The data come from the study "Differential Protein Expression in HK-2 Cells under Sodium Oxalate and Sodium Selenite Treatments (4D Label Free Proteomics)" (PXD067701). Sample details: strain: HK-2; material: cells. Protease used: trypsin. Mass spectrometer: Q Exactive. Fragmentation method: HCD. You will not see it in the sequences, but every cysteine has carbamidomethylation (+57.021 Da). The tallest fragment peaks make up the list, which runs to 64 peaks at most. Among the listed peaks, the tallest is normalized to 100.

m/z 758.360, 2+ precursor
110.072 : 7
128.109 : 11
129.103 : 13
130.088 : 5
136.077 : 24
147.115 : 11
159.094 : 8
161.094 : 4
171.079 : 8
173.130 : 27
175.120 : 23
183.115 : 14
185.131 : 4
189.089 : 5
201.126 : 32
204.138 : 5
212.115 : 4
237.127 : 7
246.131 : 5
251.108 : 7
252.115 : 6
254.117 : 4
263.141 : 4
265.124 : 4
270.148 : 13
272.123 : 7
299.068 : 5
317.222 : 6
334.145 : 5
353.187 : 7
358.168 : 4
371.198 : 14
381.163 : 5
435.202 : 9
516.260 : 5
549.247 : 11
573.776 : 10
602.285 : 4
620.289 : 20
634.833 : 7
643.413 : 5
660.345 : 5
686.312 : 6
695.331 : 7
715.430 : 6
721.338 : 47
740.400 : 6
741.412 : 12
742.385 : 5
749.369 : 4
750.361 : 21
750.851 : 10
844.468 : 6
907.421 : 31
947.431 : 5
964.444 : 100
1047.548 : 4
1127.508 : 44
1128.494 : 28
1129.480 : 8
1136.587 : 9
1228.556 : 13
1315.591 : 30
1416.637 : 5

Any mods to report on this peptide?
Nope.

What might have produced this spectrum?
VTSTYGWTANMER
Posterior probability: 99%
Not ruled out: n/a

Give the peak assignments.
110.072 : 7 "unassigned"
128.109 : 11 "unassigned"
129.103 : 13 "unassigned"
130.088 : 5 "unassigned"
136.077 : 24 "imm. Y"
147.115 : 11 "unassigned"
159.094 : 8 "imm. W"
161.094 : 4 "int(TS-CO)"
171.079 : 8 "int(TS-H2O)"
173.130 : 27 "a2"
175.120 : 23 "y1"
183.115 : 14 "b2-H2O"
185.131 : 4 "unassigned"
189.089 : 5 "int(TS)"
201.126 : 32 "b2"
204.138 : 5 "unassigned"
212.115 : 4 "unassigned"
237.127 : 7 "int(TY-CO)"
246.131 : 5 "unassigned"
251.108 : 7 "unassigned"
252.115 : 6 "unassigned"
254.117 : 4 "unassigned"
263.141 : 4 "unassigned"
265.124 : 4 "int(TY)"
270.148 : 13 "b3-H2O"
272.123 : 7 "unassigned"
299.068 : 5 "unassigned"
317.222 : 6 "unassigned"
334.145 : 5 "unassigned"
353.187 : 7 "unassigned"
358.168 : 4 "unassigned"
371.198 : 14 "b4-H2O"
381.163 : 5 "unassigned"
435.202 : 9 "unassigned"
516.260 : 5 "unassigned"
549.247 : 11 "y4"
573.776 : 10 "unassigned"
602.285 : 4 "unassigned"
620.289 : 20 "y5"
634.833 : 7 "unassigned"
643.413 : 5 "unassigned"
660.345 : 5 "unassigned"
686.312 : 6 "unassigned"
695.331 : 7 "unassigned"
715.430 : 6 "unassigned"
721.338 : 47 "y6"
740.400 : 6 "unassigned"
741.412 : 12 "unassigned"
742.385 : 5 "unassigned"
749.369 : 4 "unassigned"
750.361 : 21 "unassigned"
750.851 : 10 "unassigned"
844.468 : 6 "unassigned"
907.421 : 31 "y7"
947.431 : 5 "unassigned"
964.444 : 100 "y8"
1047.548 : 4 "unassigned"
1127.508 : 44 "y9"
1128.494 : 28 "unassigned"
1129.480 : 8 "unassigned"
1136.587 : 9 "unassigned"
1228.556 : 13 "y10"
1315.591 : 30 "y11"
1416.637 : 5 "y12"

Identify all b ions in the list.
b2.

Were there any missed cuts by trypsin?
No missed cleavages.

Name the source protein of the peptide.
Heat shock protein HSP 90-alpha (HSP90AA1, P07900), residues 600 to 612 (not unique: other genes encoding it, 1).